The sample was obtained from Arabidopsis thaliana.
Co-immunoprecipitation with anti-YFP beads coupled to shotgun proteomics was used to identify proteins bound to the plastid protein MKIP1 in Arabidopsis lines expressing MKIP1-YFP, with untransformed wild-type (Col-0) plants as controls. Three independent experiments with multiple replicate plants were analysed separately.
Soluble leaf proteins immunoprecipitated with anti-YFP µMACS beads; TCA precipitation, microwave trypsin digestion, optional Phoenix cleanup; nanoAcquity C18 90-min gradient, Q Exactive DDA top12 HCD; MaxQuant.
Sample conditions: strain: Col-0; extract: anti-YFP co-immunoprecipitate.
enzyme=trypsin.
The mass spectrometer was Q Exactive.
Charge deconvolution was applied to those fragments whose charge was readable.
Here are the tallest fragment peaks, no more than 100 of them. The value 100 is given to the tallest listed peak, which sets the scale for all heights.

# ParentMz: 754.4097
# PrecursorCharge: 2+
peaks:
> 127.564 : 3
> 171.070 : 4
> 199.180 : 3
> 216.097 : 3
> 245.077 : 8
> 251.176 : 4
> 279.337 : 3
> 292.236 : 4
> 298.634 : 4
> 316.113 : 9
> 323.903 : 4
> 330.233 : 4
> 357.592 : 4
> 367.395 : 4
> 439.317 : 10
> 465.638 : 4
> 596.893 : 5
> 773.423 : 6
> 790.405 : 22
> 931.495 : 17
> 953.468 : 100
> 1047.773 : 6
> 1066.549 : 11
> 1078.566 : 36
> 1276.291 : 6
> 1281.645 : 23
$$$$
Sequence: LINTLYSLNEATR - 0.90
Chemical formula: C66H110N18O22
Calculated mass: 1506.8042 Da
Backbone bonds with an ion: 4 of 12
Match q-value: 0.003
Order taken from the database: N3-T4, S7-R13
Explained peaks:
ion	m/z
a2	199.18
internal NT	216.10
y7	790.41
y8	953.47
y9	1066.55
y11	1281.65